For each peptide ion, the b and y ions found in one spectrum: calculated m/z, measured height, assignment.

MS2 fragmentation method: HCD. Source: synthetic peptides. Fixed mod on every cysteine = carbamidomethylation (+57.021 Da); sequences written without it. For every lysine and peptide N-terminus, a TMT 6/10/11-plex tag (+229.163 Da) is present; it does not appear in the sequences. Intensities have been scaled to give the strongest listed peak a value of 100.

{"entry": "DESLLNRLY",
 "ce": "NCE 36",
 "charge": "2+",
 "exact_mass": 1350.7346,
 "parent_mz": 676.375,
 "mass": [182.081,295.165,345.197,451.266,474.240,529.296,561.272,565.309,585.838,674.356,678.393,787.440,791.477,878.509,901.483,1007.552],
 "abundance": [7,7,26,5,21,84,33,9,16,100,9,59,12,42,31,63],
 "label": ["y(1)+","y(2)+","b(1)+","y(3)+","b(2)+","b(7)++","b(3)+","y(4)+","b(8)++","b(4)+","y(5)+","b(5)+","y(6)+","y(7)+","b(6)+","y(8)+"]}

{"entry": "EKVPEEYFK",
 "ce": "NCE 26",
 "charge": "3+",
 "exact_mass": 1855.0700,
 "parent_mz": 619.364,
 "mass": [358.739,359.213,376.276,408.273,456.800,521.321,523.344,585.842,667.374,686.407,716.471,740.908,749.440,815.450,944.493,1041.545,1140.614,1170.677],
 "abundance": [19,6,18,100,4,46,25,53,33,28,6,12,13,21,7,63,6,3],
 "label": ["b(2)++","b(1)+","y(1)+","b(3)++","b(4)++","b(5)++","y(2)+","b(6)++","b(7)++","y(3)+","b(2)+","b(8)++","y(8)++","y(4)+","y(5)+","y(6)+","y(7)+","b(6)+"]}

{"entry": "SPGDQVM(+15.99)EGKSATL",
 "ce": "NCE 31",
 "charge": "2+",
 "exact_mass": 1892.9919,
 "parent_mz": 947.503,
 "mass": [233.150,317.202,471.276,586.303,714.362,748.477,752.398,789.406,795.914,805.498,813.430,831.432,881.956,934.541,960.466,1081.576,1089.508,1146.530,1180.645,1308.703,1577.804],
 "abundance": [1,94,5,100,14,4,20,52,13,31,17,24,27,14,5,11,6,1,5,18,15],
 "label": ["y(2)+","b(1)+","b(3)+","b(4)+","b(5)+","y(5)+","b(10)++","y(13)++","b(11)++","y(6)+","b(6)+","b(12)++","b(13)++","y(7)+","b(7)+","y(8)+","b(8)+","b(9)+","y(9)+","y(10)+","y(13)+"]}

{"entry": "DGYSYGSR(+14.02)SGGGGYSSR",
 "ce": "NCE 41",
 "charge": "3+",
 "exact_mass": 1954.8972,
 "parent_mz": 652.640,
 "mass": [175.119,262.151,345.197,349.183,402.219,512.246,542.760,565.282,569.268,571.271,626.289,637.304,652.314,683.311,694.326,696.319,722.836,740.332,777.850,804.368,806.361,815.377,827.364,847.884,872.399,891.400,959.431],
 "abundance": [84,12,55,11,17,5,11,51,7,6,15,5,88,22,8,11,65,60,6,18,89,19,100,14,35,22,20],
 "label": ["y(1)+","y(2)+","b(1)+","y(3)+","b(2)+","y(4)+","y(11)++","b(3)+","y(5)+","y(12)++","y(6)+","b(10)++","b(4)+","y(7)+","b(12)++","y(14)++","b(13)++","y(8)+","y(15)++","b(14)++","y(16)++","b(5)+","y(9)+","b(15)++","b(6)+","b(16)++","b(7)+"]}

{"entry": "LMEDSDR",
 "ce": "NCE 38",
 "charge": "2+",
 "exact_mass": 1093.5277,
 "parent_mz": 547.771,
 "mass": [175.119,290.146,343.254,377.178,474.295,492.205,603.337,621.247,718.364,752.288,805.396,920.423],
 "abundance": [100,5,20,63,11,11,17,5,57,15,9,38],
 "label": ["y(1)+","y(2)+","b(1)+","y(3)+","b(2)+","y(4)+","b(3)+","y(5)+","b(4)+","y(6)+","b(5)+","b(6)+"]}

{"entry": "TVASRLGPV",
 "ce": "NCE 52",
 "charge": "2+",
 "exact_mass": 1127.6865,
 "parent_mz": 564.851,
 "mass": [118.086,215.139,272.160,331.218,372.732,385.245,430.286,501.323,541.346,588.355,628.378,699.415,798.483],
 "abundance": [1,100,27,62,8,2,57,48,4,22,4,27,4],
 "label": ["y(1)+","y(2)+","y(3)+","b(1)+","b(5)++","y(4)+","b(2)+","b(3)+","y(5)+","b(4)+","y(6)+","y(7)+","y(8)+"]}

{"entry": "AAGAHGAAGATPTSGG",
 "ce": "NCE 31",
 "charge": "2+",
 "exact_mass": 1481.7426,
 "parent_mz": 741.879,
 "mass": [133.061,220.093,301.207,321.140,372.244,418.193,418.732,429.266,447.243,482.762,500.303,519.241,533.286,581.812,632.336,637.362,647.299,675.852,694.383,704.363,718.337,765.421,836.458,846.395,893.479,964.516,1065.564],
 "abundance": [1,8,2,7,2,100,25,2,54,66,10,13,59,7,12,19,2,5,10,3,3,17,21,2,11,32,44],
 "label": ["y(2)+","y(3)+","b(1)+","y(4)+","b(2)+","y(5)+","b(8)++","b(3)+","b(9)++","b(10)++","b(4)+","y(6)+","b(11)++","b(12)++","b(13)++","b(5)+","y(8)+","b(14)++","b(6)+","b(15)++","y(9)+","b(7)+","b(8)+","y(11)+","b(9)+","b(10)+","b(11)+"]}

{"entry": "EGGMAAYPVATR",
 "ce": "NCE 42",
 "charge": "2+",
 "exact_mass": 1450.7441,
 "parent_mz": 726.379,
 "mass": [175.119,276.167,347.204,359.213,416.234,446.272,473.256,543.325,604.296,675.333,706.388,746.370,777.425,848.462,909.434,979.503,1036.524,1093.546,1105.555],
 "abundance": [67,11,10,26,9,2,20,25,34,62,9,100,7,5,41,3,3,23,3],
 "label": ["y(1)+","y(2)+","y(3)+","b(1)+","b(2)+","y(4)+","b(3)+","y(5)+","b(4)+","b(5)+","y(6)+","b(6)+","y(7)+","y(8)+","b(7)+","y(9)+","y(10)+","y(11)+","b(9)+"]}

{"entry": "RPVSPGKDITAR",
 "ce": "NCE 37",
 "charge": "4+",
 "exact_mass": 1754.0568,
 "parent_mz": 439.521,
 "mass": [175.119,193.639,242.166,246.156,291.700,335.216,347.204,362.887,386.271,394.257,412.253,432.599,457.272,460.288,466.790,470.294,495.301,503.977,527.656,543.827,575.315,587.343,636.877,648.395,669.424,685.404,755.461,823.499],
 "abundance": [53,11,1,5,3,13,10,9,6,7,3,100,2,38,7,11,30,17,20,72,11,27,3,5,4,14,2,2],
 "label": ["y(1)+","b(1)++","b(2)++","y(2)+","b(3)++","b(4)++","y(3)+","y(8)+++","b(1)+","b(7)+++","b(6)++","b(8)+++","y(11)+++","y(4)+","y(6)++","b(9)+++","y(7)++","b(10)+++","b(11)+++","y(8)++","y(5)+","y(9)++","y(10)++","b(8)++","b(4)+","y(11)++","b(10)++","b(6)+"]}

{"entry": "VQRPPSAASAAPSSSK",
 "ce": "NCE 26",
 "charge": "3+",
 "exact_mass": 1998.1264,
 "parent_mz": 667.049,
 "mass": [307.203,329.239,367.716,376.276,403.234,447.772,457.297,463.308,483.290,518.809,550.340,562.325,597.843,613.398,633.362,637.372,681.888,693.875,725.404,734.425,768.920,805.462,812.436,835.955,876.499,963.531,1034.568,1036.610,1194.679,1265.716],
 "abundance": [3,5,45,5,9,3,2,6,1,3,8,8,23,4,100,11,4,6,6,68,3,8,3,6,2,2,1,1,3,12],
 "label": ["b(3)++","b(1)+","y(5)++","y(1)+","y(6)++","b(6)++","b(2)+","y(2)+","b(7)++","b(8)++","y(3)+","b(9)++","b(10)++","b(3)+","b(11)++","y(4)+","b(12)++","y(13)++","b(13)++","y(5)+","b(14)++","y(6)+","b(15)++","y(15)++","y(7)+","y(8)+","y(9)+","b(8)+","b(10)+","b(11)+"]}

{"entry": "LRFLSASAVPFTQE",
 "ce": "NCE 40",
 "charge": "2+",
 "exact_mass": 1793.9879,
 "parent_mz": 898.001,
 "mass": [148.060,276.119,343.254,377.167,499.355,502.808,524.235,538.327,587.861,621.288,636.387,646.424,709.922,759.508,846.540,917.577,1004.609,1075.646,1174.715,1418.836],
 "abundance": [4,16,9,17,12,68,3,81,39,15,7,4,3,3,5,8,34,100,41,3],
 "label": ["y(1)+","y(2)+","b(1)+","y(3)+","b(2)+","b(7)++","y(4)+","b(8)++","b(9)++","y(5)+","b(10)++","b(3)+","b(11)++","b(4)+","b(5)+","b(6)+","b(7)+","b(8)+","b(9)+","b(11)+"]}

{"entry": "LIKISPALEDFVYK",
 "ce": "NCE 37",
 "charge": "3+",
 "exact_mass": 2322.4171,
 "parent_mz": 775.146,
 "mass": [343.254,376.276,407.302,456.338,463.844,507.360,539.339,591.405,638.407,647.947,712.468,769.982,785.476,813.596,843.516,893.050,900.503,934.550,991.092,1013.712,1029.545,1142.630,1310.719,1397.751,1510.835],
 "abundance": [56,73,27,36,19,50,68,55,27,29,28,100,36,7,31,19,31,7,15,12,27,11,27,10,6],
 "label": ["b(1)+","y(1)+","b(3)++","b(2)+","b(4)++","b(5)++","y(2)+","b(7)++","y(3)+","b(8)++","b(9)++","b(10)++","y(4)+","b(3)+","b(11)++","b(12)++","y(5)+","y(12)++","y(13)++","b(5)+","y(6)+","y(7)+","y(9)+","y(10)+","y(11)+"]}

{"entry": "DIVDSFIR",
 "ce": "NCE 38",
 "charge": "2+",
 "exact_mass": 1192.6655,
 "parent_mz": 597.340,
 "mass": [175.119,288.203,345.197,435.271,458.281,522.303,557.350,637.330,672.377,736.399,759.409,849.483,906.477,1019.561],
 "abundance": [58,5,35,3,20,100,16,6,73,9,37,22,22,6],
 "label": ["y(1)+","y(2)+","b(1)+","y(3)+","b(2)+","y(4)+","b(3)+","y(5)+","b(4)+","y(6)+","b(5)+","y(7)+","b(6)+","b(7)+"]}

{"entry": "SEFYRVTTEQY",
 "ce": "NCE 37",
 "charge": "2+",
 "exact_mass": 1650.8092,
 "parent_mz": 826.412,
 "mass": [182.081,310.140,317.202,446.245,456.742,556.801,593.313,607.324,671.846,735.875,756.377,896.447,1059.510,1112.594,1206.579,1335.622,1342.684],
 "abundance": [20,8,23,43,31,9,100,10,40,45,40,32,14,7,30,17,8],
 "label": ["y(1)+","y(2)+","b(1)+","b(2)+","b(5)++","b(7)++","b(3)+","b(8)++","b(9)++","b(10)++","b(4)+","y(7)+","y(8)+","b(7)+","y(9)+","y(10)+","b(9)+"]}